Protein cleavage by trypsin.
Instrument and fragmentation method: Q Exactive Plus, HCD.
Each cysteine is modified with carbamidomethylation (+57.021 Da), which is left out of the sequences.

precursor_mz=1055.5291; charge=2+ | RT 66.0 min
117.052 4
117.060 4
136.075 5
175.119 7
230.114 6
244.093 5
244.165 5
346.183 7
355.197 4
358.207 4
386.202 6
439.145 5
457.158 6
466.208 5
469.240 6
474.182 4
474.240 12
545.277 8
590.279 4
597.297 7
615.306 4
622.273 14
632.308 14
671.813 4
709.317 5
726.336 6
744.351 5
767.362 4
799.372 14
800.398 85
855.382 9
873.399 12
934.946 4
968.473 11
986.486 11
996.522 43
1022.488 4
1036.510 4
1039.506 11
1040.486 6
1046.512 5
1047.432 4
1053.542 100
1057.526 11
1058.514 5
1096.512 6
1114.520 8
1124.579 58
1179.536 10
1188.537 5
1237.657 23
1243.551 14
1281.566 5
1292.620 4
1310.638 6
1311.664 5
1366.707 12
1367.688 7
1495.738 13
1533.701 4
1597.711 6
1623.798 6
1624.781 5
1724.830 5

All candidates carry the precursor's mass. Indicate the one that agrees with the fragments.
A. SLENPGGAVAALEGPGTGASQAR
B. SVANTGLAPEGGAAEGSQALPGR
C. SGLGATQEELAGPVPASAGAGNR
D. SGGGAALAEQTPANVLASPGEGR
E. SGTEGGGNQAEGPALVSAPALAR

The peptide is SGLGATQEELAGPVPASAGAGNR (C). b and y ions matched in the spectrum: 2 for A, 1 for B, 22 for C, 2 for D and 1 for E.

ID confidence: 99%
Marked peaks: 175.12 [y1+], 230.11 [internal TQ], 346.18 [y3+], 355.20 [internal VPAS], 358.21 [a5+], 386.20 [b5+], 469.24 [b6-H2O+], 474.24 [y5+], 545.28 [y6+], 597.30 [b7-H2O+], 615.31 [b7+], 632.31 [y7+], 726.34 [b8-H2O+], 744.35 [b8+], 800.40 [y9+], 855.38 [b9-H2O+], 873.40 [b9+], 968.47 [b10-H2O+], 986.49 [b10+], 996.52 [y11+], 1036.51 [y12-NH3+], 1039.51 [b11-H2O+], 1040.49 [b11-NH3+], 1046.51 [precursor-H2O++], 1053.54 [y12+], 1057.53 [b11+], 1096.51 [b12-H2O+], 1114.52 [b12+], 1124.58 [y13+], 1237.66 [y14+], 1310.64 [b14+], 1366.71 [y15+], 1495.74 [y16+], 1623.80 [y17+], 1724.83 [y18+]